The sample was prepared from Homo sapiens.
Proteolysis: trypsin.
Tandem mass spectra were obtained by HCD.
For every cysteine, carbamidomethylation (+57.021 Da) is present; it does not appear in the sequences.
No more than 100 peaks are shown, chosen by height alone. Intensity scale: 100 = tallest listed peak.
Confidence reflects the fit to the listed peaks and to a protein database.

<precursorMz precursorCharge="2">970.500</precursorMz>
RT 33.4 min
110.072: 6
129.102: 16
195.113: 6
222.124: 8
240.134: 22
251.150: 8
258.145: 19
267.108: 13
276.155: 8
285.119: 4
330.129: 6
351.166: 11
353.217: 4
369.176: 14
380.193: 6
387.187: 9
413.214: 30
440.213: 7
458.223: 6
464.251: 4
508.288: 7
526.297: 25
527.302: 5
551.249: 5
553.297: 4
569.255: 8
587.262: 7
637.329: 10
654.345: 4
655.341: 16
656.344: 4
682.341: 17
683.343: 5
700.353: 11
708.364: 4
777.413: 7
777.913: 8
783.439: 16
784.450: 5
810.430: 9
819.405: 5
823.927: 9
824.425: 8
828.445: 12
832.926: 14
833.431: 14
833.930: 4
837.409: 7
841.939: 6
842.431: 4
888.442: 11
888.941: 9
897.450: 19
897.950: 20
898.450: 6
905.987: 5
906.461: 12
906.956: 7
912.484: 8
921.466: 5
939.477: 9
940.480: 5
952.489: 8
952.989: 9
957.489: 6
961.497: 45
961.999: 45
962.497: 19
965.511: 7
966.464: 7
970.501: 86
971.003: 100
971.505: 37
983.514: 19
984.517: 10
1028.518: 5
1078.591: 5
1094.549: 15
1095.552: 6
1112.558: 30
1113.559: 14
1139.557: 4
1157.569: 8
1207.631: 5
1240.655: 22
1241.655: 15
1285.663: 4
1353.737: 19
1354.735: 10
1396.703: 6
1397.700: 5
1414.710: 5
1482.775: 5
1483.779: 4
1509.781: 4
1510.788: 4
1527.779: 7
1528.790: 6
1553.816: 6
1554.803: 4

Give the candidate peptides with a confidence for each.
EKEAELKEAEKELHEK - high, 99%

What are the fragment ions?
110.07 (immonium H), 129.10 (y(1)-H2O), 240.13 (b(2)-H2O), 251.15 (internal-LH), 258.15 (b(2)), 267.11 (internal-HE), 276.16 (y(2)), 330.13 (internal-EAE), 369.18 (b(3)-H2O), 380.19 (internal-ELH), 387.19 (b(3)), 413.21 (y(3)), 440.21 (b(4)-H2O), 458.22 (b(4)), 508.29 (y(4)-H2O), 526.30 (y(4)), 527.30 (y(4) 13C), 569.26 (b(5)-H2O), 587.26 (b(5)), 637.33 (y(5)-H2O), 655.34 (y(5)), 656.34 (y(5) 13C), 682.34 (b(6)-H2O), 683.34 (b(6)-H2O 13C), 700.35 (b(6)), 777.41 (y(13)++), 777.91 (y(13)++ 13C), 783.44 (y(6)), 784.45 (y(6) 13C), 810.43 (b(7)-H2O), 823.93 (b(14)-H2O++), 824.43 (b(14)-H2O++ 13C), 828.45 (b(7)), 832.93 (b(14)++), 833.43 (b(14)++ 13C), 833.93 (b(14)++ 13C2), 841.94 (y(14)++), 888.44 (b(15)-H2O++), 888.94 (b(15)-H2O++ 13C), 897.45 (b(15)++), 897.95 (b(15)++ 13C), 898.45 (b(15)++ 13C2), 905.99 (y(15)++), 912.48 (y(7)), 939.48 (b(8)-H2O), 940.48 (b(8)-H2O 13C), 957.49 (b(8)), 961.50 (precursor-H2O++), 962.00 (precursor-H2O++ 13C), 962.50 (precursor-H2O++ 13C2), 965.51 (y(8)-H2O), 970.50 (precursor++), 971.00 (precursor++ 13C), 971.51 (precursor++ 13C2), 983.51 (y(8)), 984.52 (y(8) 13C), 1028.52 (b(9)), 1094.55 (y(9)-H2O), 1095.55 (y(9)-H2O 13C), 1112.56 (y(9)), 1113.56 (y(9) 13C), 1139.56 (b(10)-H2O), 1157.57 (b(10)), 1240.66 (y(10)), 1241.66 (y(10) 13C), 1285.66 (b(11)), 1353.74 (y(11)), 1354.74 (y(11) 13C), 1396.70 (b(12)-H2O), 1397.70 (b(12)-H2O 13C), 1414.71 (b(12)), 1482.78 (y(12)), 1483.78 (y(12) 13C), 1509.78 (b(13)-H2O), 1510.79 (b(13)-H2O 13C), 1527.78 (b(13)), 1528.79 (b(13) 13C), 1553.82 (y(13))

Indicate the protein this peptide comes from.
Septin-6 (SEPTIN6, Q14141), residues 352 to 367; number of other genes with the same peptide: 1.

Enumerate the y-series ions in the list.
y2, y3, y4, y5, y6, y7, y8, y9, y10, y11, y12, y13, y14 and y15.

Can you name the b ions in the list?
b2, b3, b4, b5, b6, b7, b8, b9, b10, b11, b12, b13, b14 and b15.